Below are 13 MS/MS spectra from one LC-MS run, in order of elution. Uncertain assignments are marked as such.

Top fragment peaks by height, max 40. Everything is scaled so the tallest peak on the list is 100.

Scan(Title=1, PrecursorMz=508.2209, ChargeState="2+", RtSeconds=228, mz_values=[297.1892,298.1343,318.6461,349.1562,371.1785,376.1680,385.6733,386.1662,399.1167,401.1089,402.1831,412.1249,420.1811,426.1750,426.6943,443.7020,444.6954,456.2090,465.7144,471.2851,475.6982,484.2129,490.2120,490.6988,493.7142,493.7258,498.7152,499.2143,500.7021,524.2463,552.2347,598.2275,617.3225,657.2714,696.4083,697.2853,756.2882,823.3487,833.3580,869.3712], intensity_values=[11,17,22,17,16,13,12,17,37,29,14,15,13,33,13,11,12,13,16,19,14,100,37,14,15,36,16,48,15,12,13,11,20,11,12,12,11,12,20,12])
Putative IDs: no reliable match

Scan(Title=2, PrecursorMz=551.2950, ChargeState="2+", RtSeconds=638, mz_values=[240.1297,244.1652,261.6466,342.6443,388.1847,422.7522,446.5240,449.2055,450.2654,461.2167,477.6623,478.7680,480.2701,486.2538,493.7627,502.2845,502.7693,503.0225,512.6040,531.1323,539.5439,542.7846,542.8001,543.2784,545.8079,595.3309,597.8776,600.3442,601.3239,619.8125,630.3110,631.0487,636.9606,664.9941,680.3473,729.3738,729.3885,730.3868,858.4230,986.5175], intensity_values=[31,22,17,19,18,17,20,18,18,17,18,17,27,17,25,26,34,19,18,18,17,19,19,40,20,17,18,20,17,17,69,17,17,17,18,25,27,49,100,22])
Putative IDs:
* DSGKIEVEKP (high)
Annotation:
| m/z | ion |
|---|---|
| 244.1652 | y2 |
| 601.3239 | y5 |
| 450.2654 | y8 2+ |
| 388.1847 | b4 |
| 630.3110 | b6 |
| 729.3738 | b7 |
| 858.4230 | b8 |
| 986.5175 | b9 |
| 493.7627 | b9 2+ |
| 542.7846 | parent-NH3 2+ |
| 486.2538 | int. EVEK |

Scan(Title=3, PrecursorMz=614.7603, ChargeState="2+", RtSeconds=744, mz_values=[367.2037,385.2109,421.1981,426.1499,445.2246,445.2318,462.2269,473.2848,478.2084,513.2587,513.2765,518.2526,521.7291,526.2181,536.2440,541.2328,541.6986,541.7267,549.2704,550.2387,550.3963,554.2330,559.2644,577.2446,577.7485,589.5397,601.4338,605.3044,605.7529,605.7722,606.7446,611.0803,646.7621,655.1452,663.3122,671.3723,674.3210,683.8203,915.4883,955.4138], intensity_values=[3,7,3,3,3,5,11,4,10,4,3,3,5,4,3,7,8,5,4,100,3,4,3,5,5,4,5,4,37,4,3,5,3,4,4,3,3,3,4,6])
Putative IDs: none found

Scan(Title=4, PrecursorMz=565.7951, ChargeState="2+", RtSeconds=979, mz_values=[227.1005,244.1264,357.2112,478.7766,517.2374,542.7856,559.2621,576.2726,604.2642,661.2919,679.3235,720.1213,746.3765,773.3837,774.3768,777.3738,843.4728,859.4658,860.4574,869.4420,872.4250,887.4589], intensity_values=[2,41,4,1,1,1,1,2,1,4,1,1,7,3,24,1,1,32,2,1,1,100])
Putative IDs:
* SASRDSGLLPQ (high)
Annotation:
| m/z | ion |
|---|---|
| 244.1264 | y2 |
| 357.2112 | y3 |
| 517.2374 | b5 |
| 604.2642 | b6 |
| 661.2919 | b7 |
| 774.3768 | b8 |
| 887.4589 | b9 |
| 227.1005 | y2-NH3 |
| 869.4420 | b9-H2O |
| 576.2726 | a6 |
| 746.3765 | a8 |
| 859.4658 | a9 |

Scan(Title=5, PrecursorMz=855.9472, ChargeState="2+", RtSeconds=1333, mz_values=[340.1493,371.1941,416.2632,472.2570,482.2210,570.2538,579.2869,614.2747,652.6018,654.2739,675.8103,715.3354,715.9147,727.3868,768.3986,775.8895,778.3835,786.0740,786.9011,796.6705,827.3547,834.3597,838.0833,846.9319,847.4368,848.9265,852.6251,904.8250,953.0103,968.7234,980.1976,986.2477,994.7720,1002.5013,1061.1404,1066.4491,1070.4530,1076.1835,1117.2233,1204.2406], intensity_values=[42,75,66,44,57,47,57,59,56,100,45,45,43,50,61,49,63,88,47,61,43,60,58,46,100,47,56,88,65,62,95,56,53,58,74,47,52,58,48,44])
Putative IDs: unassigned

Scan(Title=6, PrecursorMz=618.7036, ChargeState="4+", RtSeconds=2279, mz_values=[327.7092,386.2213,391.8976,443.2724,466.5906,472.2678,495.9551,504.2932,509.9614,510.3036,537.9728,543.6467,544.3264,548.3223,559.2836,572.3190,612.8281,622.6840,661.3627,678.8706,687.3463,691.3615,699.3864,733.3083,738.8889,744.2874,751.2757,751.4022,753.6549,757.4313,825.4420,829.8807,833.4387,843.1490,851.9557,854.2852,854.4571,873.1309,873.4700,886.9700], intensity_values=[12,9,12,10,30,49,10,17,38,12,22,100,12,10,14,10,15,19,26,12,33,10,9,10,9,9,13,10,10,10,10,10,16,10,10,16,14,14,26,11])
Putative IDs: unassigned

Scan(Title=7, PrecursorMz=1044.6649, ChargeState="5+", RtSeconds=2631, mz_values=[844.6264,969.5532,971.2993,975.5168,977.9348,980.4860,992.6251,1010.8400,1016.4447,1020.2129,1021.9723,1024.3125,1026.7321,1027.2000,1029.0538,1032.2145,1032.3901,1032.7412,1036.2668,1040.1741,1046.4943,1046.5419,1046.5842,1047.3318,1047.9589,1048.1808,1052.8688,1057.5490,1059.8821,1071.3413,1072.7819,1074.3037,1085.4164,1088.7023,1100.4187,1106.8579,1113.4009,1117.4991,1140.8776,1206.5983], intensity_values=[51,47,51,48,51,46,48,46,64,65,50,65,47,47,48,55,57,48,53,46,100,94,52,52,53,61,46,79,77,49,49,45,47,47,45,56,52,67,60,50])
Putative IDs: no reliable match

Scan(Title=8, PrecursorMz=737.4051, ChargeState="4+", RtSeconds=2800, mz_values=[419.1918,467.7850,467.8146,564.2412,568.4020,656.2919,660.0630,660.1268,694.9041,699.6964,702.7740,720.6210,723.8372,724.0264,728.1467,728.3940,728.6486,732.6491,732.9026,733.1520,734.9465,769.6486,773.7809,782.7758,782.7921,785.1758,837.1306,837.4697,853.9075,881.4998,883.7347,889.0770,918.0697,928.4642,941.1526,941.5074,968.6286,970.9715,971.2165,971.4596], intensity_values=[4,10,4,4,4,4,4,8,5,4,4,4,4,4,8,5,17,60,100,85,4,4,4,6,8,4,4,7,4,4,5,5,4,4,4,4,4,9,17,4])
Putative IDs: no confident match

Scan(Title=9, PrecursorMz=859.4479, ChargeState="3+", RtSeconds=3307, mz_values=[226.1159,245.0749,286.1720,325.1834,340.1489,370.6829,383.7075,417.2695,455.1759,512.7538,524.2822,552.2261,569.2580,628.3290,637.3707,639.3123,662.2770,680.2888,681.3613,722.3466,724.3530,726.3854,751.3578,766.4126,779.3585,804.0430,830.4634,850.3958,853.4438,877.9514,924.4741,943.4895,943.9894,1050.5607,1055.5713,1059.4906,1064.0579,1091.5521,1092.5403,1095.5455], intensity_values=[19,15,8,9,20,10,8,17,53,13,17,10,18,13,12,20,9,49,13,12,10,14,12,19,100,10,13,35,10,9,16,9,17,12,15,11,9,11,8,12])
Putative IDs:
* QARKNMTVKNRGKRKADASSSQD (very low)
Annotation:
| m/z | ion |
|---|---|
| 924.4741 | y17 2+ |
| 245.0749 | y2-NH3 |
| 853.4438 | parent-H2O 3+ |

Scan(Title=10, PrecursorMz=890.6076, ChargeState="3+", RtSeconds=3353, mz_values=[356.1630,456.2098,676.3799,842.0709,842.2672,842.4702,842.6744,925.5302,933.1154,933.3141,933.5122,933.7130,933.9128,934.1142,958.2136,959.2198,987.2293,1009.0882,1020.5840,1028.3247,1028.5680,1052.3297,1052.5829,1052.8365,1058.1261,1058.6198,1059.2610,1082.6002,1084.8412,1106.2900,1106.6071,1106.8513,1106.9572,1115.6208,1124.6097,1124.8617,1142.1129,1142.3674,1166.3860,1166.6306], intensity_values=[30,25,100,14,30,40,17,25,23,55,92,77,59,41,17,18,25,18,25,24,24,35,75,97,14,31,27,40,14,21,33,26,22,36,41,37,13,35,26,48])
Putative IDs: no reliable match

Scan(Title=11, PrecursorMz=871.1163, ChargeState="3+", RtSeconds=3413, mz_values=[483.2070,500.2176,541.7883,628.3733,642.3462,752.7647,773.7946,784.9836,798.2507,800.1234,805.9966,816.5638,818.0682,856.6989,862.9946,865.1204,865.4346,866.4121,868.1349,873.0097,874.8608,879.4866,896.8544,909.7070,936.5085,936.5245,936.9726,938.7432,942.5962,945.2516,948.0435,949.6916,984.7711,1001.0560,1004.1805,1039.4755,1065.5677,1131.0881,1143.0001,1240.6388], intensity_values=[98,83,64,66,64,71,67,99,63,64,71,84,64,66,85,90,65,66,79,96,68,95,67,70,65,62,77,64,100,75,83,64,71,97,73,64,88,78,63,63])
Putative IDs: unassigned

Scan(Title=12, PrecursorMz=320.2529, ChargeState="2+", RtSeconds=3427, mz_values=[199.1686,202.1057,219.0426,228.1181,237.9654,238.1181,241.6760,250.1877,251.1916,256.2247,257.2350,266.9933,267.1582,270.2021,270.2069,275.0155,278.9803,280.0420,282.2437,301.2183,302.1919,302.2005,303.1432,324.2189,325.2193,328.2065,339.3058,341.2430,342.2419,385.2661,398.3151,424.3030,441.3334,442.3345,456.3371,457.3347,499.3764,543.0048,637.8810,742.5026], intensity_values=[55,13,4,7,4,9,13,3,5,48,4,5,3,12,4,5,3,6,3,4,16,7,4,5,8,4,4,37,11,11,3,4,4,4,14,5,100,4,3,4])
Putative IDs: no confident match

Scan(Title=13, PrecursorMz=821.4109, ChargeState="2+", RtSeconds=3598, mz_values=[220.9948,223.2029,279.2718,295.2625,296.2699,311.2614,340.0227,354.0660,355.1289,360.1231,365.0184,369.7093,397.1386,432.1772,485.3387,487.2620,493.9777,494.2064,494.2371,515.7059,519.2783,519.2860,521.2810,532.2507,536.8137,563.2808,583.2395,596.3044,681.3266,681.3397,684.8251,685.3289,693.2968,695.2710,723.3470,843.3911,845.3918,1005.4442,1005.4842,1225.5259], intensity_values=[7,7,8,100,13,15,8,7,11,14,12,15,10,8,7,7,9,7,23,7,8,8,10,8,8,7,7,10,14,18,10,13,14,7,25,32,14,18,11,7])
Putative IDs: no reliable match

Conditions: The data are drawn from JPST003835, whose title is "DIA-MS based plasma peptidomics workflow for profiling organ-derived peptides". The sample was prepared from Mus musculus. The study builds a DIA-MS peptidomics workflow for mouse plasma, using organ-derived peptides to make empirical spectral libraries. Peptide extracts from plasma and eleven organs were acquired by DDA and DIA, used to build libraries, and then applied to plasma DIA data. Sample conditions: material: pancreas; extract: endogenous peptide extract. Digestion: none; peptides measured without protease treatment. Tandem mass spectra were obtained on timsTOF HT.